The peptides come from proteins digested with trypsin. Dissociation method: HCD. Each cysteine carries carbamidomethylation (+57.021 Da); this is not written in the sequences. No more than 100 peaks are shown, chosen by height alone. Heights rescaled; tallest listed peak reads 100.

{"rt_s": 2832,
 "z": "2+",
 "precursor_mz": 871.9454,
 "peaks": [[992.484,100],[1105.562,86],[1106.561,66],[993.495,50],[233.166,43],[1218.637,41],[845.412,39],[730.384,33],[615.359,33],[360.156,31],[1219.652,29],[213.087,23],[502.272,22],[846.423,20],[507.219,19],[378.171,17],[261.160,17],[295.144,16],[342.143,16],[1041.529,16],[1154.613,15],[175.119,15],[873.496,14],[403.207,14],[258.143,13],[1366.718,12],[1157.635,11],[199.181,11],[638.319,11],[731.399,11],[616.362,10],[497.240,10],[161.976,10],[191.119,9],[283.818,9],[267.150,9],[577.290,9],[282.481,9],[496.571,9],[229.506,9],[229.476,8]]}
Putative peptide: ETFFLLFDDIVNNR, 99%
Modifications: none | Chemical formula: C81H119N19O24 | Calculated mass: 1741.8675 Da | Mass error: +5.0 ppm | Bond coverage: 10 of 13 | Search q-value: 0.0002 | Neutral mass: 1741.876 Da
Fragment ions:
992.484,y8
1105.562,y9
1106.561,y9 iso1
993.495,y8 iso1
233.166,int(FL-CO)
1218.637,y10
845.412,y7
730.384,y6
615.359,y5
360.156,b3-H2O
213.087,b2-H2O
502.272,y4
507.219,b4-H2O
378.171,b3
261.160,int(FL)
295.144,int(FF)
175.119,y1
403.207,y3
638.319,b5
616.362,y5 iso1
267.150,int(FF-CO)